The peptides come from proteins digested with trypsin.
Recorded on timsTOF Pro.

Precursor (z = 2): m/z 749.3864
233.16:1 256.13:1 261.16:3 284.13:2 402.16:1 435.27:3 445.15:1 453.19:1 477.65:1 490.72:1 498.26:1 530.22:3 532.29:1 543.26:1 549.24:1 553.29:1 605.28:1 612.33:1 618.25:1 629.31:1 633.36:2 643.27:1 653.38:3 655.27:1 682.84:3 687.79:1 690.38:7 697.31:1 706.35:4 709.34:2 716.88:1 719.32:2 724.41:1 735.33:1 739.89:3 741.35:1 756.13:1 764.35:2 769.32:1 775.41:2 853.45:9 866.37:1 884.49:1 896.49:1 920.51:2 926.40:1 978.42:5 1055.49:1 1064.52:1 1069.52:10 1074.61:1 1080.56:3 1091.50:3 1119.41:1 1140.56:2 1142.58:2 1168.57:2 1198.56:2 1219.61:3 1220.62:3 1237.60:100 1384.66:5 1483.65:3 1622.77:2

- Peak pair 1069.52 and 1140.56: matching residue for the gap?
  A difference of 71.04 is observed; it matches alanine (A), residue mass 71.04.

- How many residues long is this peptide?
  Peptide length = 13 residues.

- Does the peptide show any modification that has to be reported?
  No.

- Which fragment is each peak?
  633.36 -> y5, 690.38 -> y6 +G, 853.45 -> y7 +Y, 1069.52 -> y9 +DT, 1140.56 -> y10 +A, 1237.60 -> y11 +P, 1384.66 -> y12 +F, 261.16 -> b2 +LF, 1091.50 -> b10, 1219.61 -> y11-18, 233.16 -> a2, 284.13 -> internal PAD, 1220.62 -> y11-18+i

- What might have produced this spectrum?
  LFPADTYGPEFIK
Estimated confidence: 99%

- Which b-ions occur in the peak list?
  b2 and b10.

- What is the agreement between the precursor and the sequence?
  m/z calculated: 749.3848. Resulting error: +2.1 ppm.